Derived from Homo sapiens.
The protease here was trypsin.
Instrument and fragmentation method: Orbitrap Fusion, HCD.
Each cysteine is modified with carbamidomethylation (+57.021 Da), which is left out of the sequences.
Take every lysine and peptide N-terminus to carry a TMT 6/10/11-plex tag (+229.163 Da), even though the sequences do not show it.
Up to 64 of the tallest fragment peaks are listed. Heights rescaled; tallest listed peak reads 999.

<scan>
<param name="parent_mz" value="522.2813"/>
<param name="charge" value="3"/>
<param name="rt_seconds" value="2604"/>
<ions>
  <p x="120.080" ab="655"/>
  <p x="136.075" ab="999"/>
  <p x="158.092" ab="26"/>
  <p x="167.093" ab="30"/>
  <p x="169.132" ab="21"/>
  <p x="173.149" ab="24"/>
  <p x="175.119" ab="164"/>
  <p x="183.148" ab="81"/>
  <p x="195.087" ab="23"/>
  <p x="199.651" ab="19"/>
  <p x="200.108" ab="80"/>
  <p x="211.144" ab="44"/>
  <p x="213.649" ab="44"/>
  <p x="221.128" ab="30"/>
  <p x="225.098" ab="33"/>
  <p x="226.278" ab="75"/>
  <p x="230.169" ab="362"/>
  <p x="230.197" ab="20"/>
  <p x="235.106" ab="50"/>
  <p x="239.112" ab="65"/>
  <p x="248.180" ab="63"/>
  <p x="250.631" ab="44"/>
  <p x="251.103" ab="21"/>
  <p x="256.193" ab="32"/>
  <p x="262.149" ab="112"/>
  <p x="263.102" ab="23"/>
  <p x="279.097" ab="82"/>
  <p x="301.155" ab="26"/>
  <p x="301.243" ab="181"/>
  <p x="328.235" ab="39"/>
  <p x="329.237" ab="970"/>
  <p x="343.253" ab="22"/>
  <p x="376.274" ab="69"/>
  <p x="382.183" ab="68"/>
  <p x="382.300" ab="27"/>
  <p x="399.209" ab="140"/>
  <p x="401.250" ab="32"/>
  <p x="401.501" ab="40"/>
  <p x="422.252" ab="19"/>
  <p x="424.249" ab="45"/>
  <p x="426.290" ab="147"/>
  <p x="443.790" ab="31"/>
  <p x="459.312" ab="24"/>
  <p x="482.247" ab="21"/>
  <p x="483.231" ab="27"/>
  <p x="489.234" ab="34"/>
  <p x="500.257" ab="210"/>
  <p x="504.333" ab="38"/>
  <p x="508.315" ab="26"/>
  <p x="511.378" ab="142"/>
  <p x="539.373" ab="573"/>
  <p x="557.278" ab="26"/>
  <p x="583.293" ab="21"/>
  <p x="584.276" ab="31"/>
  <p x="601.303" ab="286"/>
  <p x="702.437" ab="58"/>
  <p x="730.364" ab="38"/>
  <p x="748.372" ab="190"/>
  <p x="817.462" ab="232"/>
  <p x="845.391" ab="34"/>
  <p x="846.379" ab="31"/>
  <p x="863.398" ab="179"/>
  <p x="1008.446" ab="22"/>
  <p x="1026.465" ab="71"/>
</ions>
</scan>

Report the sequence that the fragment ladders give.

The precursor has m/z 522.2813 and charge 3+, which gives a neutral mass of 1563.822 Da.

Starting from water plus a proton (19.018), the y series reads from the C-terminus:
y1 175.119: +156.101 = R
y2 262.149: +87.030 = S
y3 399.209: +137.060 = H
y4 500.257: +101.048 = T
y5 601.303: +101.046 = T
y6 748.372: +147.069 = F
y7 863.398: +115.026 = D
y8 1026.465: +163.067 = Y
The last y ion falls 538.36 short of MH+, which corresponds to unidentified residues

b ladder, starting at 1.007 for a proton, read from the N-terminus:
b1 329.237: +328.230 = V with the terminal +229.16
b2 426.290: +97.053 = P
b3 539.373: +113.083 = L/I
b4 702.437: +163.064 = Y
b5 817.462: +115.025 = D

This spectrum was matched to VPIYDFTTHSR, which has a computed mass of 1563.825 Da. The ladders do not distinguish L from I.

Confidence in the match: 99%
Assignments: F immonium (120.080) | Y immonium (136.075) | y1-NH3 (158.092) | y1 (175.119) | internal PI-CO (183.148) | y3^2 (200.108) | internal PI (211.144) | internal HS (225.098) | cleaved tag (230.169) | internal DF-CO (235.106) | internal TH (239.112) | y4^2 (250.631) | internal YD-CO (251.103) | y2 (262.149) | internal DF (263.102) | internal YD (279.097) | y5^2 (301.155) | a1 (301.243) | b1 (329.237) | y3-NH3 (382.183) | y3 (399.209) | b2 (426.290) | y4-H2O (482.247) | y4-NH3 (483.231) | internal PIYD (489.234) | y4 (500.257) | a3 (511.378) | b3 (539.373) | y5-H2O (583.293) | y5-NH3 (584.276) | y5 (601.303) | b4 (702.437) | y6-H2O (730.364) | y6 (748.372) | b5 (817.462) | y7-H2O (845.391) | y7-NH3 (846.379) | y7 (863.398) | y8-H2O (1008.446) | y8 (1026.465)